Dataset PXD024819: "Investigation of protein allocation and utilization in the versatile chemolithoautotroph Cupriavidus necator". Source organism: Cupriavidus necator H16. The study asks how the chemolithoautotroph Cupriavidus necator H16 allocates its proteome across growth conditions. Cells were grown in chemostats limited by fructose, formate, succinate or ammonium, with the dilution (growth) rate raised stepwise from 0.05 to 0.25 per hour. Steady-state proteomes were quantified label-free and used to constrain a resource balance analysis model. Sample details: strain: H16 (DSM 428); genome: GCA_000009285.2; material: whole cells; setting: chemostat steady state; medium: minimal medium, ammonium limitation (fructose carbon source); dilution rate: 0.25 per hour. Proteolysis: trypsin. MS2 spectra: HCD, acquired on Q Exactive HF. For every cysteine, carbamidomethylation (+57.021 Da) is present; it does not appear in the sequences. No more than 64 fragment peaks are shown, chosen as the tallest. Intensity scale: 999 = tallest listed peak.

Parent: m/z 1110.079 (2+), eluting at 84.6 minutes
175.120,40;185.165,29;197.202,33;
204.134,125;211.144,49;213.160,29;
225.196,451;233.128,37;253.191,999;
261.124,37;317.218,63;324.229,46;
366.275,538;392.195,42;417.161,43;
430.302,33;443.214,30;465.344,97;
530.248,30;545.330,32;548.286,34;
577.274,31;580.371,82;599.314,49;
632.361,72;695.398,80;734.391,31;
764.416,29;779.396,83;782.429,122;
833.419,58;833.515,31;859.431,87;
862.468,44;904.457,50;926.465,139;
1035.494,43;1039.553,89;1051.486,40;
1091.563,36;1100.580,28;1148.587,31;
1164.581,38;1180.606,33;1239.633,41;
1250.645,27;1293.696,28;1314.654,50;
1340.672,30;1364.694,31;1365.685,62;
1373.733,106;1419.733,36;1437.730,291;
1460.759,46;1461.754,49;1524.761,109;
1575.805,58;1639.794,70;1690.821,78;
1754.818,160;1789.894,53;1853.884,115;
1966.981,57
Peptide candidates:
* (+26.02)-ILIVDDSPTEALFM(+15.99)SDLLGK, very likely, 85%
Modified residues: an acetaldehyde adduct on the N-terminus and oxidation on M14
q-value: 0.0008
Measured neutral mass: 2218.143 Da
Fragment ions: y2 +GK = 204.134, y3 +L = 317.218, y4 +L = 430.302, y5 +D = 545.330, y6 +S = 632.361, y7 +M(+15.99) = 779.396, y8 +F = 926.465, y9 +L = 1039.553, y11 +EA = 1239.633, y12 +T = 1340.672, y13 +P = 1437.730, y14 +S = 1524.761, y15 +D = 1639.794, y16 +D = 1754.818, y17 +V = 1853.884, y18 +I = 1966.981, b2 +(+26.02)-IL = 253.191, b3 +I = 366.275, b4 +V = 465.344, b5 +D = 580.371, b6 +D = 695.398, b7 +S = 782.429, b11 = 1180.606, b12 +L = 1293.696, y8-CH4SO = 862.468, y13-CH4SO = 1373.733, y14-CH4SO = 1460.759, y16-CH4SO = 1690.821, y17-CH4SO = 1789.894, b7-H2O = 764.416, b10-H2O = 1091.563, a2 = 225.196, int IV-CO = 185.165, int IV = 213.160, int VDDS = 417.161, int IVDD = 443.214, y14-CH4SO 13C = 1461.754